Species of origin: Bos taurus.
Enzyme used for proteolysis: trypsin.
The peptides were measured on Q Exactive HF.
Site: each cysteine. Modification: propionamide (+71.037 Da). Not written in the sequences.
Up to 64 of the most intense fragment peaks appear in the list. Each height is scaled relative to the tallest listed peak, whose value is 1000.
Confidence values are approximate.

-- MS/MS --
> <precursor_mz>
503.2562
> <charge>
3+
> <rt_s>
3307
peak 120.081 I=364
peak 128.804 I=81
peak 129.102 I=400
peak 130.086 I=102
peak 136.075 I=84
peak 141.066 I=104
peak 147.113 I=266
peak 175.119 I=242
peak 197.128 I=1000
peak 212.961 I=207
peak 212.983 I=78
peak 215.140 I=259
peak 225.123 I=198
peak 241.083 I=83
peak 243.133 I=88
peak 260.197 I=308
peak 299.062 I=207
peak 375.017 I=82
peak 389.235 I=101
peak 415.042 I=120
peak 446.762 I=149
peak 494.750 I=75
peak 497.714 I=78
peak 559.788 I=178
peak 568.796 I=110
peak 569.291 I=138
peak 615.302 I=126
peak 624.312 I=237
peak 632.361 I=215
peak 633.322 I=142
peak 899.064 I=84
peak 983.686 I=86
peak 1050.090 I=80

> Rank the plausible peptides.
#1 ELEEDFIKN(deam)ELK	secure, 98%

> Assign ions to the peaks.
147.113: y1; 260.197: y2; 389.235: y3; 632.361: y5; 446.762: y7(2+); 568.796: y9(2+); 633.322: y10(2+); 243.133: b2; 129.102: y1-H2O; 130.086: y1-NH3; 559.788: y9-H2O(2+); 624.312: y10-H2O(2+); 225.123: b2-H2O; 215.140: a2; 120.081: imm. F

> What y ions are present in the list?
y1, y2, y3, y5, y7, y9 and y10.

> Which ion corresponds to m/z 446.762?
At m/z 446.762 the ion is y7(2+), which denotes the last 7 residues (FIKNELK), charge 2+.

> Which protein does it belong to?
Coactosin-like protein (COTL1, Q2HJ57), residues 119 to 130.